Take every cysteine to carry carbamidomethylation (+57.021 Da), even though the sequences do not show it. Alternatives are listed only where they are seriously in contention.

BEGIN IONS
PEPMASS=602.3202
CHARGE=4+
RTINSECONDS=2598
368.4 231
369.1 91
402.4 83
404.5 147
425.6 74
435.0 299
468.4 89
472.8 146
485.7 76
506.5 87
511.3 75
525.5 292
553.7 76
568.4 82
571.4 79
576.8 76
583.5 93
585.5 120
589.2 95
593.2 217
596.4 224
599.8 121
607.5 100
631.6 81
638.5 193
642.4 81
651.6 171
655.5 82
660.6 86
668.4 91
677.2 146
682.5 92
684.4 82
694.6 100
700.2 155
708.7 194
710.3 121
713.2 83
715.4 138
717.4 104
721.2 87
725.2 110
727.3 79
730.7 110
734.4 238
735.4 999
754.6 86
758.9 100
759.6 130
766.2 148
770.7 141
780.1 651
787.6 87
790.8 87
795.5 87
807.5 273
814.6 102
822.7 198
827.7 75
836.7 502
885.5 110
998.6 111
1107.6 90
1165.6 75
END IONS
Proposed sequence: YTEISKRTQPPPCLPLGPSHK - 99%
Modifications: only the fixed ones | Calculated mass: 2405.2526 Da | Intensity explained: 34% | Precursor neutral mass: 2405.252 Da | Residues the ladder does not order: Y1-Q9, P18-K21
Marked peaks: 468.4 = y4 | 525.5 = y5 | 553.7 = y10++ | 638.5 = y6 | 651.6 = b11++ | 700.2 = b12++ | 735.4 = y7 | 780.1 = b13++ | 827.7 = b14-H2O++ | 836.7 = b14++ | 1107.6 = b9

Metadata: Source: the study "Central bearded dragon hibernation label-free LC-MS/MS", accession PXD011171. The sample derives from Pogona vitticeps. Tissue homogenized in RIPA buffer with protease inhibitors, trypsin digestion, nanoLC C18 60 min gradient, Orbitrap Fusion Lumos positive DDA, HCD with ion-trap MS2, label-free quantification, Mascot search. Proteins were cut into peptides with trypsin. Instrument = Orbitrap Fusion Lumos. Fragment masses are of low resolution, good to about 0.5 m/z.